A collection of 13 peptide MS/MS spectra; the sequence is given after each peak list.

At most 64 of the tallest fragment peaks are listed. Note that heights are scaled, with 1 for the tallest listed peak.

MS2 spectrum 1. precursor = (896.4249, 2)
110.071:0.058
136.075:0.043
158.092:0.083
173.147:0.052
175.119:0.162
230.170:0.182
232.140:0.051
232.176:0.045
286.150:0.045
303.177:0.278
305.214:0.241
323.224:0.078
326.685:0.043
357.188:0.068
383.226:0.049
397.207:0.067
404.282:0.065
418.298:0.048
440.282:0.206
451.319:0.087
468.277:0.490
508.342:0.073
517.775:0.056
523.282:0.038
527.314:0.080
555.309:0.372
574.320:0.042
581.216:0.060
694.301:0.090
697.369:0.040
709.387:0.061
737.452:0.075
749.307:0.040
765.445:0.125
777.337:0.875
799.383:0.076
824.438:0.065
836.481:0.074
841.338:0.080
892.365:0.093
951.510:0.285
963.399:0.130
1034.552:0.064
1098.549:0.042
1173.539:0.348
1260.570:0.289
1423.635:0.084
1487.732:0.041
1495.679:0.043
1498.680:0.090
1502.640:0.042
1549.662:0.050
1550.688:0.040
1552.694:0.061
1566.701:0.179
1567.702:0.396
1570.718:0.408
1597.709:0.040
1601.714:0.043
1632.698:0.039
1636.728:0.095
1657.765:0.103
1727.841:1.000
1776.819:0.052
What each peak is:
* 136.075 = imm Y
* 158.092 = y1-NH3
* 175.119 = y1
* 232.140 = y2
* 286.150 = y3-NH3
* 303.177 = y3
* 305.214 = intact tag
* 397.207 = int. PIAD
* 440.282 = a1
* 468.277 = b1
* 527.314 = a2
* 555.309 = b2
* 581.216 = y5
* 694.301 = y6
* 737.452 = a4
* 765.445 = b4
* 777.337 = y7-CH4SO
* 836.481 = b5
* 841.338 = y7
* 892.365 = y8-CH4SO
* 951.510 = b6
* 963.399 = y9-CH4SO
* 1034.552 = b7-CH4SO
* 1098.549 = b7
* 1173.539 = y11-CH4SO
* 1260.570 = y12-CH4SO
Leading candidate: [+304.2071]-YSPIADM[+15.9949]LC[+45.9877]EAGR [0.90]
Species: Mus musculus

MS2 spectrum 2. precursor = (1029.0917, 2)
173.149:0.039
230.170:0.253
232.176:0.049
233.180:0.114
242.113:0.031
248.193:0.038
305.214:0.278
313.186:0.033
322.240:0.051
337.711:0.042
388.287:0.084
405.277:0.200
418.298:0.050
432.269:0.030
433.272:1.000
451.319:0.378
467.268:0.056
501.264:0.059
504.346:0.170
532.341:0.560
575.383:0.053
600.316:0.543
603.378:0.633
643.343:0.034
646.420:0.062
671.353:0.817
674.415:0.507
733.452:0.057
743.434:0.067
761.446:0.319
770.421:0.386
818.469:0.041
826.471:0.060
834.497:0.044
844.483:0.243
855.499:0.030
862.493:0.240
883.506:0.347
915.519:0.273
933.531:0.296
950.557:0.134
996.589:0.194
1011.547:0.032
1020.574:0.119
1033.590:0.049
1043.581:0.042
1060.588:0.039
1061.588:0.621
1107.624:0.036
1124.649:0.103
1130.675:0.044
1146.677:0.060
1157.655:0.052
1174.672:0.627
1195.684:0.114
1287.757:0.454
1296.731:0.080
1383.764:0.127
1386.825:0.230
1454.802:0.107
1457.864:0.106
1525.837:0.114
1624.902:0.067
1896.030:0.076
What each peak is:
* 305.214 = intact tag
* 313.186 = int. AQL
* 405.277 = a1
* 433.272 = b1
* 451.319 = y1
* 504.346 = a2
* 532.341 = b2
* 575.383 = a3
* 600.316 = y2
* 603.378 = b3
* 646.420 = a4
* 671.353 = y3
* 674.415 = b4
* 733.452 = a5
* 743.434 = b5-H2O
* 761.446 = b5
* 770.421 = y4
* 834.497 = a6
* 844.483 = b6-H2O
* 862.493 = b6
* 883.506 = y5
* 915.519 = b7-H2O
* 933.531 = b7
* 996.589 = y6
* 1020.574 = p-NH3++
* 1033.590 = a8
* 1043.581 = b8-H2O
* 1061.588 = b8
* 1107.624 = y7-NH3
* 1124.649 = y7
* 1146.677 = a9
* 1157.655 = b9-NH3
* 1174.672 = b9
* 1195.684 = y8
* 1287.757 = b10
* 1296.731 = y9
* 1383.764 = y10
* 1386.825 = b11
* 1454.802 = y11
* 1457.864 = b12
* 1525.837 = y12
* 1624.902 = y13
Leading candidate: [+304.2071]-QVAASTAQLLVAC[+45.9877]K[+304.2071] [0.90]

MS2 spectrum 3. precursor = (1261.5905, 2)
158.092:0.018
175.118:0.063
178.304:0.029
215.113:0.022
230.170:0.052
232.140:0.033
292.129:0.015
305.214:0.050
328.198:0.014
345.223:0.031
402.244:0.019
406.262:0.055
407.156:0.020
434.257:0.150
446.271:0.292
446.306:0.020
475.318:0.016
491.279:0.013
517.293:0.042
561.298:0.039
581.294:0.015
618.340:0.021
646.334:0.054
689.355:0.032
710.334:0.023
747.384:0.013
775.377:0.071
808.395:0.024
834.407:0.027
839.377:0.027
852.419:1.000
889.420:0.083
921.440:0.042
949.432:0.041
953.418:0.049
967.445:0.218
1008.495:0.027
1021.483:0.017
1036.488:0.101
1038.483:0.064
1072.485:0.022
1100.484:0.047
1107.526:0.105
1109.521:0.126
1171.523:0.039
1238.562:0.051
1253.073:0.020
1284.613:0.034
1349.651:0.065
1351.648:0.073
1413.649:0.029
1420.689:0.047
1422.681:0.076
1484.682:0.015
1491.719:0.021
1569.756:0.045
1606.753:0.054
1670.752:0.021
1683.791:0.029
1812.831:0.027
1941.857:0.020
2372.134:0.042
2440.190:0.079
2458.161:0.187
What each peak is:
* 158.092 = y1-NH3
* 175.118 = y1
* 215.113 = y2-NH3
* 232.140 = y2
* 305.214 = intact tag
* 328.198 = y3-NH3
* 345.223 = y3
* 406.262 = a1
* 407.156 = int. NYE
* 434.257 = b1
* 446.271 = y4
* 517.293 = b2-CH4SO
* 561.298 = y5
* 581.294 = b2
* 646.334 = b3-CH4SO
* 710.334 = b3
* 775.377 = b4-CH4SO
* 839.377 = b4
* 889.420 = b5-CH4SO
* 949.432 = y8-H2O
* 953.418 = b5
* 967.445 = y8
* 1036.488 = b6-CH4SO
* 1038.483 = y9
* 1072.485 = a6
* 1100.484 = b6
* 1107.526 = b7-CH4SO
* 1109.521 = y10
* 1171.523 = b7
* 1238.562 = y11
* 1253.073 = p-NH3++
* 1284.613 = b8
* 1349.651 = b9-CH4SO
* 1351.648 = y12
* 1413.649 = b9
* 1420.689 = b10-CH4SO
* 1422.681 = y13
* 1484.682 = b10
* 1491.719 = b11-CH4SO
* 1569.756 = y14
* 1683.791 = y15
* 1812.831 = y16
Leading candidate: [TMTpro]-EM[Oxidation]EENFALEAANYEDTIGR [0.99]
Monoisotopic mass: 2521.1603 Da; Species: Mus musculus

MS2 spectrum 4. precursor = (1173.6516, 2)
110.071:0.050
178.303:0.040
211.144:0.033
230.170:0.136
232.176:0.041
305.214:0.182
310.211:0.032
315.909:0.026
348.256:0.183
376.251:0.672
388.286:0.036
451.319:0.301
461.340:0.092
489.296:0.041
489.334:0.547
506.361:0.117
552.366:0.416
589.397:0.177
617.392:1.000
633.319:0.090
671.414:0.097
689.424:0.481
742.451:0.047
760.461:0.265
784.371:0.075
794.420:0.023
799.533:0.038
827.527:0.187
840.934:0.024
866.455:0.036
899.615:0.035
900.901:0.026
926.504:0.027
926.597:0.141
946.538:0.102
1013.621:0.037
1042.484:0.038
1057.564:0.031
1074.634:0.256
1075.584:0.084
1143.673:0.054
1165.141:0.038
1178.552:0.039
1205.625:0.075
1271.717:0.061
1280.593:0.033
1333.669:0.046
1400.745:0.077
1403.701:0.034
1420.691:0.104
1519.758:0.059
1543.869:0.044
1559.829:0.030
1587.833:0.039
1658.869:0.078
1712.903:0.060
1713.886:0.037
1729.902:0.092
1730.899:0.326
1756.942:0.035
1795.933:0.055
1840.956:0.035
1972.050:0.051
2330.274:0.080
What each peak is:
* 110.071 = imm H
* 211.144 = int. PI
* 305.214 = intact tag
* 310.211 = int. PIV
* 348.256 = a1
* 376.251 = b1
* 451.319 = y1
* 461.340 = a2
* 489.334 = b2
* 552.366 = y2
* 589.397 = a3
* 617.392 = b3
* 671.414 = y3-H2O
* 689.424 = y3
* 742.451 = y4-H2O
* 760.461 = y4
* 799.533 = a5
* 827.527 = b5
* 926.597 = b6
* 946.538 = y5
* 1013.621 = b7
* 1057.564 = y6-H2O
* 1075.584 = y6
* 1165.141 = p-NH3++
* 1271.717 = b9
* 1333.669 = y8
* 1400.745 = b10
* 1420.691 = y9
* 1519.758 = y10
* 1729.902 = y12
Leading candidate: [TMTpro]-ALQPIVSEEEWAHTK[TMTpro] [0.99]
Monoisotopic mass: 2345.2876 Da; Species: Mus musculus

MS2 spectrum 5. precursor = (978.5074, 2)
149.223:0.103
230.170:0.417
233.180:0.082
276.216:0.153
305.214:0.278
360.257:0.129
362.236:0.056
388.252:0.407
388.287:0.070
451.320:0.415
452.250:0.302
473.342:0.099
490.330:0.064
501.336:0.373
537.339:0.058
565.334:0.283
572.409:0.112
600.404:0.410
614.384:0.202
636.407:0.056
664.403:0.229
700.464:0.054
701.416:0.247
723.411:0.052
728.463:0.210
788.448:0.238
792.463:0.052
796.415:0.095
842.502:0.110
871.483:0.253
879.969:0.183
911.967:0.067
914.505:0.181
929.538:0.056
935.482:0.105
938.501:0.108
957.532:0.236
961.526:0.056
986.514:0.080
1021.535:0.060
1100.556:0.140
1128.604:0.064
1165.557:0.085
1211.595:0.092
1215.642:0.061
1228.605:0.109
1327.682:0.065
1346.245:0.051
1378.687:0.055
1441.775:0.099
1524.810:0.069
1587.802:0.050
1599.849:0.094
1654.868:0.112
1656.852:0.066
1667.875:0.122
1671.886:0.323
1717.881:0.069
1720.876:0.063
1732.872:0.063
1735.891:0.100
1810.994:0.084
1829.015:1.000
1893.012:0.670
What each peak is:
* 305.214 = intact tag
* 451.320 = y1
* 452.250 = b1
* 501.336 = b2-CH4SO
* 537.339 = a2
* 565.334 = b2
* 600.404 = b3-CH4SO
* 614.384 = y2
* 636.407 = a3
* 664.403 = b3
* 701.416 = y3
* 728.463 = b4-CH4SO
* 788.448 = y4
* 792.463 = b4
* 842.502 = b5-CH4SO
* 871.483 = y5-CH4SO
* 935.482 = y5
* 957.532 = b6-CH4SO
* 986.514 = y6-CH4SO
* 1021.535 = b6
* 1100.556 = y7-CH4SO
* 1327.682 = y9-CH4SO
Leading candidate: [TMTpro]-M[Oxidation]LVQNDM[Oxidation]SSYK[TMTpro] [0.99]
Monoisotopic mass: 1954.9989 Da; Species: Mus musculus

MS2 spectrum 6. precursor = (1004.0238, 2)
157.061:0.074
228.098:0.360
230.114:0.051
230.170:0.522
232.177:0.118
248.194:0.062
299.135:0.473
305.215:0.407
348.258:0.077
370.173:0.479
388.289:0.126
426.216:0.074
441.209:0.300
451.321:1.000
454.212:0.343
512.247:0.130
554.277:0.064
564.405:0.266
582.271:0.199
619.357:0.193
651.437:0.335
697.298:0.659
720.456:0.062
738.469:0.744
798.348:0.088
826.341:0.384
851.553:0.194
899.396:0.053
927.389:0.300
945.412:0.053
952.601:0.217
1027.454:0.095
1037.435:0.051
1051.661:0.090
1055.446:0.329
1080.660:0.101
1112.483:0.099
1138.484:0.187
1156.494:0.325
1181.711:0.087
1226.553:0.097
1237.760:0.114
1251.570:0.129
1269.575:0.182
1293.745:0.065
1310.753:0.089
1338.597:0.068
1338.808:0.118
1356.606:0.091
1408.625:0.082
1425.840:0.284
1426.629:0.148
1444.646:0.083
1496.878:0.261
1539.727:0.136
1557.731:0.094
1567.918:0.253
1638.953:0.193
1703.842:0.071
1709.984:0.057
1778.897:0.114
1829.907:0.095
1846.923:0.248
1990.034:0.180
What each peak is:
* 230.114 = int. TQ
* 305.215 = intact tag
* 426.216 = a1
* 451.321 = y1
* 454.212 = b1
* 554.277 = a2
* 564.405 = y2
* 582.271 = b2
* 651.437 = y3
* 697.298 = b3
* 720.456 = y4-H2O
* 738.469 = y4
* 798.348 = a4
* 826.341 = b4
* 851.553 = y5
* 899.396 = a5
* 927.389 = b5
* 952.601 = y6
* 1027.454 = a6
* 1037.435 = b6-H2O
* 1055.446 = b6
* 1080.660 = y7
* 1138.484 = b7-H2O
* 1156.494 = b7
* 1181.711 = y8
* 1251.570 = b8-H2O
* 1269.575 = b8
* 1310.753 = y9
* 1338.597 = b9-H2O
* 1356.606 = b9
* 1426.629 = b10-NH3
Leading candidate: [+304.2071]-C[+45.9877]QDETQTISSLK[+304.2071] [0.90]
Species: Mus musculus

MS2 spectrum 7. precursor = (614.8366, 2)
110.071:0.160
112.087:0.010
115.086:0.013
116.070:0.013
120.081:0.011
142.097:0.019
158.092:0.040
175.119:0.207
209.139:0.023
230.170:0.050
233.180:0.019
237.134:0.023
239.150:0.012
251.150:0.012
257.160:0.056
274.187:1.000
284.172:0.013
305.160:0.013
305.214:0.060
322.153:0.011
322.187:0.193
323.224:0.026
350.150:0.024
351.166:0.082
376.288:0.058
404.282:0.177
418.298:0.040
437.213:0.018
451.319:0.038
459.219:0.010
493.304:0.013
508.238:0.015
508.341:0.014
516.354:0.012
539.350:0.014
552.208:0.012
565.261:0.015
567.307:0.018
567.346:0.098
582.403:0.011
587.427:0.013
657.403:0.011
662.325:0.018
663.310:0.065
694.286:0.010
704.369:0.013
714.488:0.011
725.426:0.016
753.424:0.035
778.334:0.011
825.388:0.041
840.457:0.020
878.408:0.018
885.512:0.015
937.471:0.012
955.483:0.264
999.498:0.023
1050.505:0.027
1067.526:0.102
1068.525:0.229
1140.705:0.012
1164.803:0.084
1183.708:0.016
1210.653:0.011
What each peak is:
* 112.087 = imm R-NH3
* 158.092 = y1-NH3
* 175.119 = y1
* 257.160 = y2-NH3
* 274.187 = y2
* 305.214 = intact tag
* 322.153 = int. YW-CO
* 350.150 = int. YW
* 376.288 = a1
* 404.282 = b1
* 459.219 = y4-NH3
* 539.350 = a2
* 552.208 = int. YWSD
* 567.346 = b2
* 662.325 = y5
* 725.426 = a3
* 753.424 = b3
* 825.388 = y6
* 840.457 = b4
* 937.471 = b5-H2O
* 955.483 = b5
Leading candidate: [TMTpro]-VYWSDVR [0.99]
Monoisotopic mass: 1227.6573 Da; Species: Mus musculus

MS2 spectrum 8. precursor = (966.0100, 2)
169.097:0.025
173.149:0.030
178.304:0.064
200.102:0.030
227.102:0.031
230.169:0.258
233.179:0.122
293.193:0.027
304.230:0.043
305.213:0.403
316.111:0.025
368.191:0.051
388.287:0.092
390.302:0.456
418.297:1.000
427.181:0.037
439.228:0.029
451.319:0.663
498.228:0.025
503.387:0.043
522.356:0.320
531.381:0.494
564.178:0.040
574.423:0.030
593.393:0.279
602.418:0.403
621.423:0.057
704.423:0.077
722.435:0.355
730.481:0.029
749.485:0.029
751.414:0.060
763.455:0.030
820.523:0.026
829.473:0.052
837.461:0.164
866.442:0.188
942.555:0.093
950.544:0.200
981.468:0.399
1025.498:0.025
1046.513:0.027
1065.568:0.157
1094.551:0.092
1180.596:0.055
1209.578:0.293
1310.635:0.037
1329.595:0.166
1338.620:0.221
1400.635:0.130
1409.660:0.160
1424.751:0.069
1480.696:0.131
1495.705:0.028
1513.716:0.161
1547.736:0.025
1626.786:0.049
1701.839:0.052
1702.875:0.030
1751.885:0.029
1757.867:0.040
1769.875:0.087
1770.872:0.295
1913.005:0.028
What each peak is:
* 305.213 = intact tag
* 316.111 = int. DEA
* 390.302 = a1
* 418.297 = b1
* 451.319 = y1
* 503.387 = a2
* 522.356 = y2
* 531.381 = b2
* 574.423 = a3
* 593.393 = y3
* 602.418 = b3
* 704.423 = y4-H2O
* 722.435 = y4
* 751.414 = b4
* 837.461 = y5
* 866.442 = b5
* 950.544 = y6
* 981.468 = b6
* 1065.568 = y7
* 1094.551 = b7
* 1180.596 = y8
* 1209.578 = b8
* 1329.595 = y9
* 1338.620 = b9
* 1400.635 = y10
* 1409.660 = b10
* 1480.696 = b11
* 1495.705 = y11-H2O
* 1513.716 = y11
Leading candidate: [+304.2071]-ILAC[+45.9877]DDLDEAAK[+304.2071] [0.90]
Species: Mus musculus

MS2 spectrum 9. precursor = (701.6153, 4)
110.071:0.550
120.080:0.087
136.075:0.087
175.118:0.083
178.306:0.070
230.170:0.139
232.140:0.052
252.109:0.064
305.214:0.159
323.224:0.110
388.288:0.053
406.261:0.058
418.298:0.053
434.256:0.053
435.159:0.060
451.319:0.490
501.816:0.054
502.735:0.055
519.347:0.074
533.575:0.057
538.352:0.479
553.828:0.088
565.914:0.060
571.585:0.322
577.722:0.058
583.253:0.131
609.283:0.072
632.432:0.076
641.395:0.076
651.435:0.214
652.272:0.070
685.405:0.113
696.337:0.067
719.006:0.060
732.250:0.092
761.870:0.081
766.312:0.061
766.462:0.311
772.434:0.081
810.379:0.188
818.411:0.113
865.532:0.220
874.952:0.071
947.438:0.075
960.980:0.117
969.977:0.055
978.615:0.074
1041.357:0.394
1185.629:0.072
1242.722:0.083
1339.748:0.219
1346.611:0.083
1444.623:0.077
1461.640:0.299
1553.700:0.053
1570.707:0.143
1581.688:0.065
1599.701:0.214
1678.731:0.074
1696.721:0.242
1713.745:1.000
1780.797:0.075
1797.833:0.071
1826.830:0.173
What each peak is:
* 110.071 = imm H
* 252.109 = int. NH
* 305.214 = intact tag
* 406.261 = a1
* 434.256 = b1
* 451.319 = y1
* 502.735 = b6++
* 533.575 = b11+++
* 538.352 = y2
* 571.585 = b12+++
* 583.253 = b2
* 609.283 = b13+++
* 651.435 = y3
* 696.337 = b3
* 766.462 = y4
* 810.379 = b4
* 865.532 = y5
* 947.438 = b5
* 978.615 = y6
* 1346.611 = b9
* 1444.623 = b10-NH3
* 1461.640 = b10
Leading candidate: [+304.2071]-EC[+45.9877]INHGDLNDHNILVDLSK[+304.2071] [0.90]
Species: Mus musculus

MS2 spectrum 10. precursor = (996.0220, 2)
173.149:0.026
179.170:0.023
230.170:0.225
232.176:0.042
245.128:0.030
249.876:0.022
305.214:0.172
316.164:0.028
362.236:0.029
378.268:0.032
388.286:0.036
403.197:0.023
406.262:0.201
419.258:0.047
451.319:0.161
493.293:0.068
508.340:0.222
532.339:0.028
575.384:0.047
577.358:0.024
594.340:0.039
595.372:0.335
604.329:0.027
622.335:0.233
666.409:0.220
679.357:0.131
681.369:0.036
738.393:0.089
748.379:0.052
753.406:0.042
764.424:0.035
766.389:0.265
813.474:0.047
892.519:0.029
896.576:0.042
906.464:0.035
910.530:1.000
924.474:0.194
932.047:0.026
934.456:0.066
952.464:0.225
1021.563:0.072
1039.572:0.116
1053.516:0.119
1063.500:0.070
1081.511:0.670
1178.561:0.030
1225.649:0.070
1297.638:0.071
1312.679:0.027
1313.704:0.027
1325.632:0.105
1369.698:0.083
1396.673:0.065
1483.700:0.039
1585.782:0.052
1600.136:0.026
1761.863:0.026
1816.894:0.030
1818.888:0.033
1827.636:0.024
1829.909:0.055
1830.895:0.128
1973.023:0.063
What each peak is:
* 245.128 = int. PF
* 305.214 = intact tag
* 316.164 = int. PFA
* 378.268 = a1
* 403.197 = int. PFAS
* 406.262 = b1
* 451.319 = y1
* 493.293 = b2
* 508.340 = y2
* 577.358 = y3-H2O
* 594.340 = a3
* 595.372 = y3
* 604.329 = b3-H2O
* 622.335 = b3
* 666.409 = y4
* 679.357 = b4
* 738.393 = a5
* 748.379 = b5-H2O
* 766.389 = b5
* 813.474 = y5
* 892.519 = y6-H2O
* 910.530 = y6
* 924.474 = a6
* 934.456 = b6-H2O
* 952.464 = b6
* 1021.563 = y7-H2O
* 1039.572 = y7
* 1053.516 = a7
* 1063.500 = b7-H2O
* 1081.511 = b7
* 1178.561 = b8
* 1225.649 = y8
* 1297.638 = a9
* 1312.679 = y9
* 1325.632 = b9
* 1369.698 = y10
* 1396.673 = b10
* 1483.700 = b11
* 1585.782 = y12
Leading candidate: [TMTpro]-TSEGSWEPFASGK[TMTpro] [0.99]
Monoisotopic mass: 1990.0293 Da; Species: Mus musculus

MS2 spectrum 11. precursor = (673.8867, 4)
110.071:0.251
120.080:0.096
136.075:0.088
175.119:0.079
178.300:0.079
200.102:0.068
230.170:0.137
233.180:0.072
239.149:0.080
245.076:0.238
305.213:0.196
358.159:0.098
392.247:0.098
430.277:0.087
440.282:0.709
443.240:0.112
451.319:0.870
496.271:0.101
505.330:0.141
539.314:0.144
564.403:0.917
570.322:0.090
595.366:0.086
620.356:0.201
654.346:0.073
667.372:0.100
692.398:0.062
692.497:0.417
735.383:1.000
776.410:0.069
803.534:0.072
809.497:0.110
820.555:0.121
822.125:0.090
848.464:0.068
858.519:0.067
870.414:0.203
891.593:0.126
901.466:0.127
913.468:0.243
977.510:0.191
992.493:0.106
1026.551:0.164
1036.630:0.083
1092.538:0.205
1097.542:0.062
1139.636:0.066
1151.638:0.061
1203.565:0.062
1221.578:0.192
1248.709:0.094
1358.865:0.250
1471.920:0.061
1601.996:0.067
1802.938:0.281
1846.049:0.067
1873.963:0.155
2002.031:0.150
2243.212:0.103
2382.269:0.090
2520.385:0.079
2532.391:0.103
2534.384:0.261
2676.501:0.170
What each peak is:
* 136.075 = imm Y
* 305.213 = intact tag
* 358.159 = int. DLE
* 392.247 = b1
* 451.319 = y1
* 505.330 = b2
* 564.403 = y2
* 620.356 = b3
* 735.383 = b4
* 848.464 = b5
* 858.519 = y9++
* 977.510 = b6
* 1092.538 = b7
* 1203.565 = b8-H2O
* 1221.578 = b8
* 1358.865 = y6
Leading candidate: [TMTpro]-SIDDLEDELYAQK[TMTpro]LK[TMTpro] [0.99]
Monoisotopic mass: 2691.5152 Da; Species: Mus musculus

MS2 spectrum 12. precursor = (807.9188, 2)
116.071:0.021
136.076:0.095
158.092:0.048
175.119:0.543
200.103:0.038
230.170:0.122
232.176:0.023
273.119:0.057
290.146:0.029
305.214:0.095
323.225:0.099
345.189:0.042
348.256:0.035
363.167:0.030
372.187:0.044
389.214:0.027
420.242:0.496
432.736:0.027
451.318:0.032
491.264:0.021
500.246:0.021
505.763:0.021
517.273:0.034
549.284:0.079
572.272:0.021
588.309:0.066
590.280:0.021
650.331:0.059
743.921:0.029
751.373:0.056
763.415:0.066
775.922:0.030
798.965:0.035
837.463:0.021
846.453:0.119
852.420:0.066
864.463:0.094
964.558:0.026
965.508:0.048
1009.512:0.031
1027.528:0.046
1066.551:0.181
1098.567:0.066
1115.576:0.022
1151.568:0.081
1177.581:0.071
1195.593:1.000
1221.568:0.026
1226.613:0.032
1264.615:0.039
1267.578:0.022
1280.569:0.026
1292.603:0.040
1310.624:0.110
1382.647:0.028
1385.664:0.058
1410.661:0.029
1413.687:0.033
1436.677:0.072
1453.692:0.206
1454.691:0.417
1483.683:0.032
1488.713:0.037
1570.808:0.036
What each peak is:
* 136.076 = imm Y
* 158.092 = y1-NH3
* 175.119 = y1
* 200.103 = int. AQ
* 273.119 = y2-NH3
* 290.146 = y2
* 305.214 = intact tag
* 363.167 = int. YAQ
* 372.187 = y3-NH3
* 389.214 = y3
* 420.242 = b1
* 500.246 = y4-NH3
* 517.273 = y4
* 549.284 = b2
* 588.309 = y5
* 650.331 = b3
* 751.373 = y6
* 763.415 = b4
* 846.453 = b5-H2O
* 852.420 = y7
* 864.463 = b5
* 965.508 = y8
* 1009.512 = b6-H2O
* 1027.528 = b6
* 1066.551 = y9
* 1098.567 = b7
* 1177.581 = y10-H2O
* 1195.593 = y10
* 1226.613 = b8
Leading candidate: [TMTpro]-DETLTYAQVDR [0.99]
Monoisotopic mass: 1613.8222 Da; Species: Mus musculus

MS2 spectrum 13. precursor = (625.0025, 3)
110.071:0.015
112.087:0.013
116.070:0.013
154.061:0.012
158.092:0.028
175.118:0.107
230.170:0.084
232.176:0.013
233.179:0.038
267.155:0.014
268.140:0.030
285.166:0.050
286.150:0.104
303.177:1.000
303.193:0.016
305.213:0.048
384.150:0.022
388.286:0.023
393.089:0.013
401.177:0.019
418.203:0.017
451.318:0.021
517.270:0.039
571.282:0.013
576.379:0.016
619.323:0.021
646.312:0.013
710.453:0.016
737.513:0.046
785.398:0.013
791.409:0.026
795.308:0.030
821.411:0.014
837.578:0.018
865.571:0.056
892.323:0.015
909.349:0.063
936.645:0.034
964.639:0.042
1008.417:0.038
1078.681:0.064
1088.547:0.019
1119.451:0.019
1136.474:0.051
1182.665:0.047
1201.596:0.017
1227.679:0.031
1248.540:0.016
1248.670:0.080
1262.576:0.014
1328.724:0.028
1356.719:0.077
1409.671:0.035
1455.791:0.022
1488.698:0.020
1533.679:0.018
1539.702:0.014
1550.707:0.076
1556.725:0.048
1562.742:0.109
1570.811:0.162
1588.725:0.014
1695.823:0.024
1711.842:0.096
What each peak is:
* 112.087 = imm R-NH3
* 158.092 = y1-NH3
* 175.118 = y1
* 285.166 = y2-H2O
* 286.150 = y2-NH3
* 303.177 = y2
* 305.213 = intact tag
* 393.089 = int. NC[+45.9877]E
* 401.177 = y3-NH3
* 418.203 = y3
* 517.270 = y4
* 619.323 = p-NH3+++
* 646.312 = y5
* 737.513 = b1
* 795.308 = y6
* 837.578 = a2
* 865.571 = b2
* 892.323 = y7-NH3
* 909.349 = y7
* 936.645 = a3
* 964.639 = b3
* 1008.417 = y8
* 1078.681 = b4
* 1119.451 = y9-NH3
* 1136.474 = y9
* 1227.679 = b5
* 1328.724 = a6
* 1356.719 = b6
* 1455.791 = b7
* 1570.811 = b8
Leading candidate: [+304.2071]-K[+304.2071]QVNC[+45.9877]EVDQR [0.90]
Species: Mus musculus

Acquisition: Species sampled: Mus musculus. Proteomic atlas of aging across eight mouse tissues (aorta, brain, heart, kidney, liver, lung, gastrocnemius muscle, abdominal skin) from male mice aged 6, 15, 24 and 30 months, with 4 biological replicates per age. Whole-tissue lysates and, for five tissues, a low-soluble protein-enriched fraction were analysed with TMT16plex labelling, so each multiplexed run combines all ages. Cleaved with trypsin. For these measurements the instrument was Orbitrap Fusion Lumos.